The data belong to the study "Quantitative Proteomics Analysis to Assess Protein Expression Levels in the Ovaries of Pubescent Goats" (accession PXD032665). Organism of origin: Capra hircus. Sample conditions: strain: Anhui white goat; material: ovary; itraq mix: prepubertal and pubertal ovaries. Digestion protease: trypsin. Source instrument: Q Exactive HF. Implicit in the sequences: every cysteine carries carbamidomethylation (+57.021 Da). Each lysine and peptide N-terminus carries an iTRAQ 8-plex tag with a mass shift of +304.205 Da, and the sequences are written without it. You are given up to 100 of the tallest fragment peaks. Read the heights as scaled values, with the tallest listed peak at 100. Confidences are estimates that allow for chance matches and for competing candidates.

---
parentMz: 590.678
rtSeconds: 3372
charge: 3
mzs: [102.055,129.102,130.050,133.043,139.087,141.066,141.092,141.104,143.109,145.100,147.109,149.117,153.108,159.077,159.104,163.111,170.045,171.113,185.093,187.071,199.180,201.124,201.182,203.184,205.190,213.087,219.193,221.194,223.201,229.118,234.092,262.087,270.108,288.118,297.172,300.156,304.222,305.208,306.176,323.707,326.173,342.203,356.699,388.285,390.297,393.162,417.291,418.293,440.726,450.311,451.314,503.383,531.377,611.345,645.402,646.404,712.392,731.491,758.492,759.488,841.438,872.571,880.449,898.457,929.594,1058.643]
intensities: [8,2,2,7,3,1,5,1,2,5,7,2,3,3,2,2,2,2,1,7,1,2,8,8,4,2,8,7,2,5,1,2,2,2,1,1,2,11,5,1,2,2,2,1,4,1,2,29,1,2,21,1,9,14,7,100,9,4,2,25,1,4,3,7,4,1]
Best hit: ILDILGETCK
Confidence: secure
Chemical formula: C64[13C]14H136N18[15N]2O23S | Matched intensity: 74% | Residues the ladder does not order: none
Identified fragments: 102.055 [imm. E]; 133.043 [imm. C(cam)]; 159.077 [internal GE-CO]; 171.113 [internal LG]; 187.071 [internal GE]; 201.124 [internal LD-CO]; 229.118 [internal LD]; 270.108 [internal GET-H2O]; 288.118 [internal GET]; 300.156 [internal LGE]; 305.208 [tag ion]; 306.176 [y2²⁺]; 356.699 [y3²⁺]; 390.297 [a1]; 418.293 [b1]; 440.726 [y5-H2O²⁺]; 451.314 [y1]; 503.383 [a2]; 531.377 [b2]; 611.345 [y2]; 646.404 [b3]; 712.392 [y3]; 731.491 [a4]; 759.488 [b4]; 841.438 [y4]; 872.571 [b5]; 880.449 [y5-H2O]; 898.457 [y5]; 929.594 [b6]; 1058.643 [b7]